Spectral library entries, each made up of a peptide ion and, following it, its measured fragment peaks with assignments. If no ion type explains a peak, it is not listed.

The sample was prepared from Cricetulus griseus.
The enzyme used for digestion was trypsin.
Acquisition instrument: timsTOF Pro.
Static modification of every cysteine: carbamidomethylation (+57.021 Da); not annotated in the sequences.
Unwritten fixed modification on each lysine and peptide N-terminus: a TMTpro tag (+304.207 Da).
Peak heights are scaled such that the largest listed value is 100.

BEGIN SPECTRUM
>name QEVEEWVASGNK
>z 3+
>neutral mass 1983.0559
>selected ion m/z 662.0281
159.092 / 100.0 "Imm-W"
405.283 / 3.3 "a(1)"
433.270 / 9.8 "b(1)"
451.319 / 9.4 "y(1)"
534.316 / 2.9 "a(2)"
562.312 / 25.3 "b(2)"
565.361 / 4.3 "y(2)"
622.385 / 12.5 "y(3)"
633.384 / 7.3 "a(3)"
709.411 / 24.1 "y(4)"
762.433 / 7.6 "y(5)-H2O"
780.451 / 23.8 "y(5)"
790.425 / 29.7 "b(4)"
891.477 / 11.2 "a(5)"
919.469 / 58.9 "b(5)"
1077.545 / 4.0 "a(6)"
1105.560 / 6.3 "b(6)"
END SPECTRUM
How sure: near certain, 99%

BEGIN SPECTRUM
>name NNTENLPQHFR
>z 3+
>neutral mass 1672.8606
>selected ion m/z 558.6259
110.073 / 100.0 "Imm-H"
305.213 / 21.9 "whole tag"
391.263 / 7.0 "a(1)"
419.257 / 20.8 "b(1)"
442.219 / 10.7 "y(3)-NH3"
459.245 / 8.7 "y(3)"
505.306 / 8.3 "a(2)"
510.248 / 4.9 "PQHF internal"
533.298 / 24.9 "b(2)"
570.276 / 7.0 "y(4)-NH3"
587.305 / 18.0 "y(4)"
606.349 / 7.9 "a(3)"
616.337 / 4.4 "b(3)-H2O"
634.348 / 15.1 "b(3)"
667.328 / 12.4 "y(5)-NH3"
684.354 / 67.7 "y(5)"
735.392 / 6.1 "a(4)"
741.374 / 8.3 "b(10)-H2O^2+"
745.379 / 5.5 "b(4)-H2O"
763.388 / 17.2 "b(4)"
797.438 / 10.3 "y(6)"
877.428 / 12.1 "b(5)"
911.488 / 13.6 "y(7)"
END SPECTRUM
How sure: near certain, 99%

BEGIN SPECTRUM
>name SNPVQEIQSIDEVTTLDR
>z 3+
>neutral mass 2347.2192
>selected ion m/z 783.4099
175.120 / 37.7 "y(1)"
392.243 / 7.1 "b(1)"
457.226 / 7.4 "IDEV internal"
478.291 / 10.4 "a(2)"
504.279 / 9.3 "y(4)"
506.289 / 100.0 "b(2)"
603.351 / 9.7 "b(3)"
674.414 / 13.4 "a(4)"
702.411 / 58.1 "b(4)"
830.473 / 17.7 "b(5)"
833.430 / 12.4 "y(7)"
959.507 / 59.1 "b(6)"
1061.546 / 14.8 "y(9)"
1148.583 / 15.7 "y(10)"
1258.603 / 7.0 "y(11)-H2O"
1276.637 / 15.2 "y(11)"
2041.037 / 8.5 "b(16)-H2O"
END SPECTRUM
How sure: near certain, 99%

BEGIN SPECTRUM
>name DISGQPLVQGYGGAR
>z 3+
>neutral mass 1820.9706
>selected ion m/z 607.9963
136.078 / 100.0 "Imm-Y"
158.094 / 34.1 "y(1)-NH3"
175.121 / 18.2 "y(1)"
406.174 / 12.2 "QGYG internal"
420.242 / 27.0 "b(1)"
533.328 / 6.6 "b(2)"
580.292 / 4.3 "y(6)"
592.357 / 4.3 "a(3)"
620.351 / 44.3 "b(3)"
677.374 / 16.8 "b(4)"
691.313 / 12.4 "y(7)-NH3"
708.336 / 43.5 "y(7)"
788.405 / 4.4 "b(5)-NH3"
790.380 / 6.4 "y(8)-NH3"
805.437 / 49.8 "b(5)"
807.408 / 11.8 "y(8)"
1015.577 / 4.2 "b(7)"
1017.549 / 33.2 "y(10)"
END SPECTRUM
How sure: near certain, 99%